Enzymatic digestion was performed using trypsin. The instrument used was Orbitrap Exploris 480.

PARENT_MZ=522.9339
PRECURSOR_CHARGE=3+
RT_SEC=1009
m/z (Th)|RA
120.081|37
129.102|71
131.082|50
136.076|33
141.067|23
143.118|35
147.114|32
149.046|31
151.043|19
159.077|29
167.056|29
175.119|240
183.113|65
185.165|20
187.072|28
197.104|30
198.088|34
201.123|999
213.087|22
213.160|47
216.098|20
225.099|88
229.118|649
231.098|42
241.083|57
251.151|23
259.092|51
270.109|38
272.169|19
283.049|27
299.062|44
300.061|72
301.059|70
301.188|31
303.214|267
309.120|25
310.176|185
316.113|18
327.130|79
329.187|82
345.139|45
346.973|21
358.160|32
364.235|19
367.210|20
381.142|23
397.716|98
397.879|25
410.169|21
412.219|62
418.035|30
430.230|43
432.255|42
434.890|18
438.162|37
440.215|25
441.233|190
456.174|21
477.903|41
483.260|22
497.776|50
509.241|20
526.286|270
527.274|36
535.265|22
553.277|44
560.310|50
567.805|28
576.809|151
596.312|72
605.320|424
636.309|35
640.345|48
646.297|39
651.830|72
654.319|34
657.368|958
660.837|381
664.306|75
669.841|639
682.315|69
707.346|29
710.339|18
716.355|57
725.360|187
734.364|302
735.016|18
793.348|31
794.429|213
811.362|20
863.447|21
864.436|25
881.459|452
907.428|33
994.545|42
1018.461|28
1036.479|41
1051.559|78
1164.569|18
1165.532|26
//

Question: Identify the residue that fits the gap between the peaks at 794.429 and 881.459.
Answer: Subtraction gives 87.030, which matches the residue mass of serine (S) (87.032).

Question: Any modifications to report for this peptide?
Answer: No, none.

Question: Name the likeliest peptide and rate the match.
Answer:
* VEEGTGISHPQEKR | 0.99

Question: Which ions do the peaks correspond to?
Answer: 175.119 (y1) | 303.214 (y2) | 432.255 (y3) | 560.310 (y4) | 657.368 (y5) | 329.187 (y5^2) | 794.429 (y6) | 397.716 (y6^2) | 881.459 (y7) | 441.233 (y7^2) | 994.545 (y8) | 497.776 (y8^2) | 1051.559 (y9) | 526.286 (y9^2) | 576.809 (y10^2) | 605.320 (y11^2) | 669.841 (y12^2) | 734.364 (y13^2) | 229.118 (b2) | 358.160 (b3) | 640.345 (y5-17) | 863.447 (y7-18) | 864.436 (y7-17) | 567.805 (y10-18^2) | 596.312 (y11-18^2) | 660.837 (y12-18^2) | 725.360 (y13-18^2) | 201.123 (a2) | 131.082 (internal GT-28) | 141.067 (internal GT-18) | 159.077 (internal GT) | 187.072 (internal EG) | 197.104 (internal SH-28) | 198.088 (internal GTG-18) | 216.098 (internal GTG) | 225.099 (internal SH) | 231.098 (internal EE-28) | 241.083 (internal EE-18) | 259.092 (internal EE) | 316.113 (internal EEG) | 345.139 (internal EGTG)

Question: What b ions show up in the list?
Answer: b2 and b3.

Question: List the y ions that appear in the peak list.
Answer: y1, y2, y3, y4, y5, y6, y7, y8, y9, y10, y11, y12 and y13.

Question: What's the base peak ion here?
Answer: The identity of the m/z 201.123 peak is a2: the first 2 residues (VE), charge 1+, minus CO.